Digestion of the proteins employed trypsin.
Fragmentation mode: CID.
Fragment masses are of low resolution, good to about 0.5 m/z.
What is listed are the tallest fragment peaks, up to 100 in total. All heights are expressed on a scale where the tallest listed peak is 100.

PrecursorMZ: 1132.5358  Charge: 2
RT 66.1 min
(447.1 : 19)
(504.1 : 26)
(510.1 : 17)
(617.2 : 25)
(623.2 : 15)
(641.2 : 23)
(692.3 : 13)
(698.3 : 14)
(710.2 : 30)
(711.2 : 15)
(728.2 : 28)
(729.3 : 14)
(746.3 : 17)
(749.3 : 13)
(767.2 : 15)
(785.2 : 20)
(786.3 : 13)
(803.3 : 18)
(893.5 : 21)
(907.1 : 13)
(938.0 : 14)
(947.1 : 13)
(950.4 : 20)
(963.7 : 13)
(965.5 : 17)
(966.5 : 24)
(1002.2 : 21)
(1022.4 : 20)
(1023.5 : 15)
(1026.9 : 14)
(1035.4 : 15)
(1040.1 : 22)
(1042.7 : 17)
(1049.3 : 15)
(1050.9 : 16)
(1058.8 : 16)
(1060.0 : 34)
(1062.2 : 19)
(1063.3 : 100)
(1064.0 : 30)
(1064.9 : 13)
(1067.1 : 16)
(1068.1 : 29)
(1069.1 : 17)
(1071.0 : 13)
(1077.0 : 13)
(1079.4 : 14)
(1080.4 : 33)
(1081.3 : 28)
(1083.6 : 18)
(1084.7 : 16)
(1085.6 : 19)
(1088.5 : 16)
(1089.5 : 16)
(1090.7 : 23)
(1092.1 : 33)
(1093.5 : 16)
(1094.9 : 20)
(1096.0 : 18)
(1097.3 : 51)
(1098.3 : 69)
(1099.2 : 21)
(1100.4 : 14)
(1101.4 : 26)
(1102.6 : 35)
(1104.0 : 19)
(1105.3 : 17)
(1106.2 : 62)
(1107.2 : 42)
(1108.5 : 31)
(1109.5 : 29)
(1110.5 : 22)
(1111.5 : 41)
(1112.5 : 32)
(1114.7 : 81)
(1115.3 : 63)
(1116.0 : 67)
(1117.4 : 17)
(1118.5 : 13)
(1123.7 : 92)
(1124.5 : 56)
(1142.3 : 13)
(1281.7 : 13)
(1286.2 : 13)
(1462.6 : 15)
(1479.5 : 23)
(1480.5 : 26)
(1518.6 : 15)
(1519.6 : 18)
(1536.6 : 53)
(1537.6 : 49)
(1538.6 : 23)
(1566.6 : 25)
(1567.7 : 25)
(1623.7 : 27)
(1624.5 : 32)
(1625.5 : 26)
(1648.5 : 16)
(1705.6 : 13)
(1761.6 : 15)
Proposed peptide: EGFGHLSPTGTTEFWLGNE[Carbamidomethyl]K
Probability correct: 0.25
Could also be: EGFGHLSPTGTTE[Carbamidomethyl]FWLGNEK (prob. 0.20); EGFGH[Carbamidomethyl]LSPTGTTEFWLGNEK (prob. 0.10); other (prob. 0.45)
Localization is not certain.
Precursor neutral mass: 2263.057 Da
Explained peaks, assuming the first:
447.1,y3+
504.1,y4+
617.2,y5+
803.3,y6+
950.4,y7+
1079.4,y8+
1281.7,y10+
1536.6,y13+
1623.7,y14+
1068.1,y19++
641.2,b6+
728.2,b7+
510.1,b5-H2O+
623.2,b6-H2O+
710.2,b7-H2O+
965.5,b10-H2O+
1123.7,precursor-H2O++
711.2,b7-H2O+ iso1
729.3,b7+ iso1
1537.6,y13+ iso1